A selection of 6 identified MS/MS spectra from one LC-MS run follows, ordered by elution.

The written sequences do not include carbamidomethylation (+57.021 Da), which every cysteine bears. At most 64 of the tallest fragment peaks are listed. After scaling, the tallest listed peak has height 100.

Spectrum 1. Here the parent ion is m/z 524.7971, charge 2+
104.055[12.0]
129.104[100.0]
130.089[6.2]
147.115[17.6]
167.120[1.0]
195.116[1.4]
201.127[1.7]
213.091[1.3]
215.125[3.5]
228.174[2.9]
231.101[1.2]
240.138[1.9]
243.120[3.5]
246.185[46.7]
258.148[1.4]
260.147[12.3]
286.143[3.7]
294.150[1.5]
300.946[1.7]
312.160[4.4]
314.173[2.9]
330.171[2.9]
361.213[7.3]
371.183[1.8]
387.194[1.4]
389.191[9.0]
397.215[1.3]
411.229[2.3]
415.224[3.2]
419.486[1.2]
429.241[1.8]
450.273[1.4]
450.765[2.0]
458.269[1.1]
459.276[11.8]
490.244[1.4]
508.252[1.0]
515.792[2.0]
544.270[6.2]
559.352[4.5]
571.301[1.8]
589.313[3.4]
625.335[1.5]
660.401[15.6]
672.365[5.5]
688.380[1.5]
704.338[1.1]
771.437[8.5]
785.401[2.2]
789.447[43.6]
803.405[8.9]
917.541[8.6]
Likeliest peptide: MKETVVDVK
Conf.: near certain, 99%
Calculated monoisotopic mass: 1047.5634 Da; Intensity explained: 91%; Measured neutral mass: 1047.580 Da
Peak identities: 104.055 (imm(M)), 129.104 (y1-H2O), 130.089 (y1-NH3), 147.115 (y1), 201.127 (internal TV), 213.091 (internal ET-H2O), 228.174 (y2-H2O), 231.101 (internal ET), 240.138 (internal KE-H2O), 243.120 (b2-NH3), 246.185 (y2), 258.148 (internal KE), 260.147 (b2), 312.160 (internal ETV-H2O), 314.173 (internal VVD), 330.171 (internal ETV), 361.213 (y3), 371.183 (b3-H2O), 389.191 (b3), 415.224 (internal TVVD), 429.241 (internal ETVV), 450.273 (y8-H2O²⁺), 450.765 (y8-NH3²⁺), 458.269 (internal KETV), 459.276 (y8²⁺), 490.244 (b4), 515.792 (parent-H2O²⁺), 559.352 (y5), 571.301 (b5-H2O), 589.313 (b5), 660.401 (y6), 688.380 (b6), 771.437 (y7-H2O), 785.401 (b7-H2O), 789.447 (y7), 803.405 (b7), 917.541 (y8)

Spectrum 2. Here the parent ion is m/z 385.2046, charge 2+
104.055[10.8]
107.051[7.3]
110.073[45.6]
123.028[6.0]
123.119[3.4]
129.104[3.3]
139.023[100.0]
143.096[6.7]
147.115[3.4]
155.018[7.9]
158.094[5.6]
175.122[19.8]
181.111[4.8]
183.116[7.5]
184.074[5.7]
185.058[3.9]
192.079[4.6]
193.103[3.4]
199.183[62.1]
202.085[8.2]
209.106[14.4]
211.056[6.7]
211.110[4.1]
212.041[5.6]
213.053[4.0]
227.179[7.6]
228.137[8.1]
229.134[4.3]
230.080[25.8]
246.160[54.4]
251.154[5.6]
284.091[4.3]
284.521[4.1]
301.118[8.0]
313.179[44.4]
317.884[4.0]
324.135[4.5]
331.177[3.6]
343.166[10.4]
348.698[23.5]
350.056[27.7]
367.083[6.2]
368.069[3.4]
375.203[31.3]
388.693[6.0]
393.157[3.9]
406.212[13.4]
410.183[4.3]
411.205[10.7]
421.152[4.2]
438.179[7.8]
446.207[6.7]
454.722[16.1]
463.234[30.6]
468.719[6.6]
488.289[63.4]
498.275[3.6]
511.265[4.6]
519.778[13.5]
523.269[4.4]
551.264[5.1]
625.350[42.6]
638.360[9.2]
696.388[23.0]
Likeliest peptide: MGYSLAK
Conf.: very likely, 85%
Calculated monoisotopic mass: 768.3840 Da; Intensity explained: 4%; Measured neutral mass: 768.395 Da
Peak identities: 104.055 (imm(M)), 147.115 (y1), 324.135 (a3), 421.152 (b4-H2O), 638.360 (y6)

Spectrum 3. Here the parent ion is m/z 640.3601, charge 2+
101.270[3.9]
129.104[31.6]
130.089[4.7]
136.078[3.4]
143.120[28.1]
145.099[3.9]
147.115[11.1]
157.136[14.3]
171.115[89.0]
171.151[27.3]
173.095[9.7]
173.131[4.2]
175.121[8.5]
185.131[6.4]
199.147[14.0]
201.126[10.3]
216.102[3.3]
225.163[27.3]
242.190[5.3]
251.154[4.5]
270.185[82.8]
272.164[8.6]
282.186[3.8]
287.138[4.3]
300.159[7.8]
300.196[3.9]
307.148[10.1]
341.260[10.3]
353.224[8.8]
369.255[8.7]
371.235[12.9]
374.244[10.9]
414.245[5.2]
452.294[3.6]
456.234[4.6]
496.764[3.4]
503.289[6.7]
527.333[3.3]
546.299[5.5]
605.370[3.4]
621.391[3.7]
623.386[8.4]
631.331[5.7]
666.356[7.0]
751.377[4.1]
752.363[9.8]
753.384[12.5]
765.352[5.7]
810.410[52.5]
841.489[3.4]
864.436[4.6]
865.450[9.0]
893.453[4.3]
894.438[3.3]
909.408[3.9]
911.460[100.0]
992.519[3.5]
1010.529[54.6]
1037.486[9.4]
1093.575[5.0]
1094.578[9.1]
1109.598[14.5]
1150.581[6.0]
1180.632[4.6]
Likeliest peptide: VAVVTGSYENIK
Conf.: near certain, 99%
Calculated monoisotopic mass: 1278.6820 Da; Intensity explained: 74%; Measured neutral mass: 1278.706 Da
Peak identities: 129.104 (y1-H2O), 130.089 (y1-NH3), 136.078 (imm(Y)), 143.120 (a2), 147.115 (y1), 171.115 (b2), 171.151 (internal VV-CO), 173.131 (internal VT-CO), 199.147 (internal VV), 201.126 (internal VT), 242.190 (a3), 270.185 (b3), 282.186 (internal VVT-H2O), 300.196 (internal VVT), 341.260 (a4), 369.255 (b4), 371.235 (internal AVVT), 374.244 (y3), 452.294 (b5-H2O), 456.234 (y8²⁺), 496.764 (y9-H2O²⁺), 503.289 (y4), 546.299 (y10-H2O²⁺), 666.356 (y5), 753.384 (y6), 810.410 (y7), 893.453 (y8-H2O), 894.438 (y8-NH3), 911.460 (y8), 992.519 (y9-H2O), 1010.529 (y9), 1109.598 (y10), 1180.632 (y11)

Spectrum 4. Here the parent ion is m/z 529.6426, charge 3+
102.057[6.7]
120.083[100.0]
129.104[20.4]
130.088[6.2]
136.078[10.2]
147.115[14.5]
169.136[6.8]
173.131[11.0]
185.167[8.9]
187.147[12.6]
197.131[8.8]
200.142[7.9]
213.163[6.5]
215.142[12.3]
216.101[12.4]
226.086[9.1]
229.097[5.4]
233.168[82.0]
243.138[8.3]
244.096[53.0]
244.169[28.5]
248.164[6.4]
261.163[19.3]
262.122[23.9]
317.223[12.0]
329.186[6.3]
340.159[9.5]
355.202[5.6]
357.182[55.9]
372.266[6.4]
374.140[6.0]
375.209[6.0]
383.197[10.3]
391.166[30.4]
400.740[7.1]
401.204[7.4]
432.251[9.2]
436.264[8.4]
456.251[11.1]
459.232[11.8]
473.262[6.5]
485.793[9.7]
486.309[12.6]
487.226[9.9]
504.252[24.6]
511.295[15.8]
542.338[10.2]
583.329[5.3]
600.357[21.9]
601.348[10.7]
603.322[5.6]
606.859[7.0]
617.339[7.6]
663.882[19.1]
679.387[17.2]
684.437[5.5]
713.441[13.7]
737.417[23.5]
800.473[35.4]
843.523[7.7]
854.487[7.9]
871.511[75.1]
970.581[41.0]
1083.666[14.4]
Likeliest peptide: IFNELVASLNNKPK
Conf.: near certain, 99%
Calculated monoisotopic mass: 1585.8828 Da; Intensity explained: 81%; Measured neutral mass: 1585.906 Da
Peak identities: 102.057 (imm(E)), 120.083 (imm(F)), 129.104 (y1-H2O), 130.088 (y1-NH3), 147.115 (y1), 185.167 (internal LV-CO), 213.163 (internal LV), 215.142 (internal EL-CO), 216.101 (internal NE-CO), 226.086 (internal NE-H2O), 229.097 (internal NN), 233.168 (a2), 243.138 (internal EL), 244.096 (internal NE), 244.169 (y2), 261.163 (b2), 262.122 (internal FN), 357.182 (internal NEL), 372.266 (y3), 375.209 (b3), 391.166 (internal FNE), 400.740 (y7²⁺), 436.264 (y8²⁺), 456.251 (internal NELV), 485.793 (y9²⁺), 486.309 (y4), 487.226 (b4-NH3), 504.252 (b4), 542.338 (y10²⁺), 583.329 (y5-NH3), 600.357 (y5), 606.859 (y11²⁺), 617.339 (b5), 663.882 (y12²⁺), 713.441 (y6), 737.417 (y13²⁺), 800.473 (y7), 854.487 (y8-NH3), 871.511 (y8), 970.581 (y9), 1083.666 (y10)

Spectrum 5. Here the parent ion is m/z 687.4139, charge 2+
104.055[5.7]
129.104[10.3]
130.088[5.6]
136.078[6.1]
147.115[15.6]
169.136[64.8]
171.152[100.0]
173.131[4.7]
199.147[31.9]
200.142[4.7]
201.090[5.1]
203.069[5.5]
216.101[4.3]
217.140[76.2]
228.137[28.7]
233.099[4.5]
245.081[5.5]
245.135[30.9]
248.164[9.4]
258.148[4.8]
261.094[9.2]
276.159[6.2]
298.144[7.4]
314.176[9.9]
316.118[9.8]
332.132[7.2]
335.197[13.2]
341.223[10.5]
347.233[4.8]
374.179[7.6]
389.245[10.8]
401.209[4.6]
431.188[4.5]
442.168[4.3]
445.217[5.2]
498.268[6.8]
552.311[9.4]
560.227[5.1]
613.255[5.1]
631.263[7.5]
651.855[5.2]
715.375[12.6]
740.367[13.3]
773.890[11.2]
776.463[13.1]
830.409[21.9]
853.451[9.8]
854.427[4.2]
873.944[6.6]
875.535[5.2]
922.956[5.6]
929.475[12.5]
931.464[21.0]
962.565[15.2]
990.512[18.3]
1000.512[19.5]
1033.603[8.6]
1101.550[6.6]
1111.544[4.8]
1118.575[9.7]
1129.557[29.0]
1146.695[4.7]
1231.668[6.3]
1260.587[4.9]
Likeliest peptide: INLASVGGTTISLK
Conf.: very likely, 90%
Calculated monoisotopic mass: 1372.7926 Da; Intensity explained: 15%; Measured neutral mass: 1372.813 Da
Peak identities: 129.104 (y1-H2O), 130.088 (y1-NH3), 147.115 (y1), 200.142 (a2), 228.137 (b2), 341.223 (b3), 347.233 (y3), 776.463 (y8), 875.535 (y9), 962.565 (y10), 1033.603 (y11), 1146.695 (y12)
Probable second peptide in the scan: LMEAVDYYLEK, charge 2, m/z 687.35; its peaks: 245.135 (b2), 276.159 (y2), 374.179 (b3), 389.245 (y3), 445.217 (b4), 552.311 (y4), 715.375 (y5), 830.409 (y6), 929.475 (y7), 1000.512 (y8), 1129.557 (y9)

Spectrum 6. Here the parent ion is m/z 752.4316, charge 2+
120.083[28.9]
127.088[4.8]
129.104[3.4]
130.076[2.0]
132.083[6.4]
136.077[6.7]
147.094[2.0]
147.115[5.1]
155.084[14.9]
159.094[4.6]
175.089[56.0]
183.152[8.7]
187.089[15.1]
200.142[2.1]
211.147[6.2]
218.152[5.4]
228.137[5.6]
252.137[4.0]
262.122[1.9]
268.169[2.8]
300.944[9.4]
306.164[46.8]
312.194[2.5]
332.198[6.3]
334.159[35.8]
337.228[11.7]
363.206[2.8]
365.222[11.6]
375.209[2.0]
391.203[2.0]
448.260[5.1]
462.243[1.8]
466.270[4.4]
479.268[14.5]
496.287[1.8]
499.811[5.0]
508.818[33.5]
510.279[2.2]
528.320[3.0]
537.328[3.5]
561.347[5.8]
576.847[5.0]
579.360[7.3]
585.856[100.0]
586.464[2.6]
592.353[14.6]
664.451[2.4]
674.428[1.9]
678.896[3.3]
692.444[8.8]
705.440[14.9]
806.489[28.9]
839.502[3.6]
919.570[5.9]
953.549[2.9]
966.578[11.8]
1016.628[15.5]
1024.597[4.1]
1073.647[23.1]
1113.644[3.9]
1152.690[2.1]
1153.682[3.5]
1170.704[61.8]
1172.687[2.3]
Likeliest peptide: FWPGPLTLIFNAK
Conf.: near certain, 99%
Calculated monoisotopic mass: 1502.8286 Da; Intensity explained: 75%; Measured neutral mass: 1502.849 Da
Peak identities: 120.083 (imm(F)), 127.088 (internal PG-CO), 129.104 (y1-H2O), 147.115 (y1), 155.084 (internal PG), 159.094 (imm(W)), 183.152 (internal PL-CO), 200.142 (y2-H2O), 211.147 (internal PL), 218.152 (y2), 252.137 (internal PGP), 262.122 (internal FN), 268.169 (internal GPL), 306.164 (a2), 312.194 (internal PLT), 332.198 (y3), 334.159 (b2), 365.222 (internal PGPL), 375.209 (internal IFN), 462.243 (y4-NH3), 466.270 (internal PGPLT), 479.268 (y4), 499.811 (y9-H2O²⁺), 508.818 (y9²⁺), 528.320 (y10-H2O²⁺), 537.328 (y10²⁺), 576.847 (y11-H2O²⁺), 579.360 (internal PGPLTL), 585.856 (y11²⁺), 592.353 (y5), 678.896 (y12²⁺), 705.440 (y6), 806.489 (y7), 919.570 (y8), 1016.628 (y9), 1073.647 (y10), 1152.690 (y11-H2O), 1153.682 (y11-NH3), 1170.704 (y11)

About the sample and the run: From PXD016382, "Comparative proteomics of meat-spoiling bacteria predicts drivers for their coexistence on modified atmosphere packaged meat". Experimental condition: material: bacterial cells; medium: meat simulation medium; time: exponential growth phase. Enzyme: trypsin. Instrument: Q Exactive HF-X, HCD.